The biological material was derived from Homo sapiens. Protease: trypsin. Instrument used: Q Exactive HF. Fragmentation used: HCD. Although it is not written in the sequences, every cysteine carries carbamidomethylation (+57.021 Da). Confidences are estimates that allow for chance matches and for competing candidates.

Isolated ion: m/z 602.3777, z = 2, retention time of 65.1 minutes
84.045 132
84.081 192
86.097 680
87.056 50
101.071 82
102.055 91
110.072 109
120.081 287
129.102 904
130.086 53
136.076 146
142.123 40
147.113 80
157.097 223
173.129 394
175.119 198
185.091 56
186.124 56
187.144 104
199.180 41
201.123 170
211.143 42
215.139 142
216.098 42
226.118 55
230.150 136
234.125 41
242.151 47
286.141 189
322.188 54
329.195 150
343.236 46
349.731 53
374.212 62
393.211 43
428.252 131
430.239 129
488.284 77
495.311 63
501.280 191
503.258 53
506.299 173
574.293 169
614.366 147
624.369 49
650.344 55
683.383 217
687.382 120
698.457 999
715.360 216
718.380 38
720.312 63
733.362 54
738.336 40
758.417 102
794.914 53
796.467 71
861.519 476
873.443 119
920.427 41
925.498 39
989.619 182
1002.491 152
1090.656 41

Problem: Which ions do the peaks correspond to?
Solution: 175.119: y1 +R, 698.457: y6, 349.731: y6++, 861.519: y7 +Y, 989.619: y8 +K, 495.311: y8++, 1090.656: y9 +T, 215.139: b2 +IT, 343.236: b3 +K, 506.299: b4 +Y, 488.284: b4-H2O, 187.144: a2, 393.211: internal TKY, 84.081: imm(K-NH3), 86.097: imm(L/I), 136.076: imm(Y)

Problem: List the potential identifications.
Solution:
#1 ITKYPLLISR 98%

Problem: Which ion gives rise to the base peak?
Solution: Ion: y6. m/z: 698.457. Corresponds to the last 6 residues (PLLISR), charge 1+.

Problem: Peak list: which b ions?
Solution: b2, b3 and b4.

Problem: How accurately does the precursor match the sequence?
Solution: The theoretical value, m/z 602.3766, yields a relative error of +1.8 ppm.

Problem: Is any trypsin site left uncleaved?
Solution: 1 missed, following K3.